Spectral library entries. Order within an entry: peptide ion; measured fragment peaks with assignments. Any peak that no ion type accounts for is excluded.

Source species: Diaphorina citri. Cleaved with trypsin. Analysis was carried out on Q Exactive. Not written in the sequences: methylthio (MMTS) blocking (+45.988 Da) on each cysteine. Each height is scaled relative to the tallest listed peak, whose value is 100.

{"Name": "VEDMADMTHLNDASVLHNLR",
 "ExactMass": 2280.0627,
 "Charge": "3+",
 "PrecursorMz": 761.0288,
 "mass_to_charge": [175.118,201.123,229.118,344.145,402.245,539.306,652.388,694.871,838.488,903.939,909.527,1024.558,1026.979,1027.479,1138.595,1251.669],
 "i": [29,100,61,74,23,48,45,23,24,36,38,32,55,80,45,31],
 "ann": ["y1","a2","b2","b3","y3","y4","y5","y12^2","y7","y16^2","y8","y9","y18^2","y18^2 iso1","y10","y11"]}
Estimated confidence: 0.99

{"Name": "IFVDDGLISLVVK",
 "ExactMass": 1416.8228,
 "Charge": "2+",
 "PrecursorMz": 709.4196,
 "mass_to_charge": [120.081,129.102,130.086,147.113,199.181,201.123,227.176,233.165,246.182,261.159,288.084,300.194,345.251,362.171,401.165,458.331,545.366,658.447,828.556,943.575,1058.617,1157.680],
 "i": [71,18,7,14,19,11,17,100,8,92,7,8,6,9,9,8,11,14,6,11,29,38],
 "ann": ["imm. F","y1-H2O","y1-NH3","y1","internal LI-CO","internal IS","internal LI","a2","y2","b2","internal DDG","internal SLV","y3","internal FVD","internal DDGL","y4","y5","y6","y8","y9","y10","y11"]}
Estimated confidence: 0.99

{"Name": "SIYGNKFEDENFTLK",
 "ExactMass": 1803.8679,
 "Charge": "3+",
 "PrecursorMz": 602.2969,
 "mass_to_charge": [129.102,130.086,136.076,147.113,173.128,201.123,221.092,243.145,260.196,335.134,361.246,463.230,508.311,622.356,635.825,721.348,721.854,751.399,802.884,803.383,866.430,995.468,1142.535,1143.537],
 "i": [22,5,22,9,100,15,4,4,6,4,5,2,3,3,3,2,3,4,9,12,4,7,10,12],
 "ann": ["y1-H2O","y1-NH3","imm. Y","y1","a2","b2","internal YG","internal NK","y2","internal YGN","y3","internal YGNK","y4","y5","y10^2","y12^2","y12^2 iso1","y6","y13^2","y13^2 iso1","y7","y8","y9","y9 iso1"]}
Estimated confidence: 0.99

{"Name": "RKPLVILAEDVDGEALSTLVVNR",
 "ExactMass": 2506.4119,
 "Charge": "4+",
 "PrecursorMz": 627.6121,
 "mass_to_charge": [175.119,201.086,201.124,215.139,289.160,302.097,373.138,388.229,487.302,568.342,594.408,600.381,675.397,675.896,701.433,703.898,707.492,768.426,788.464,803.943,804.447,820.578,851.476,901.549],
 "i": [28,22,22,15,14,15,16,55,95,57,26,58,23,25,49,20,49,34,100,21,39,19,17,28],
 "ann": ["y1","internal AE","internal LS","internal TL","y2","internal DGE","internal DGEA","y3","y4","b10^2","b5","y5","b12^2","b12^2 iso1","y6","b13^2","b6","b14^2","y7","b15^2","b15^2 iso1","b7","b16-H2O^2","y8"]}
Estimated confidence: 0.99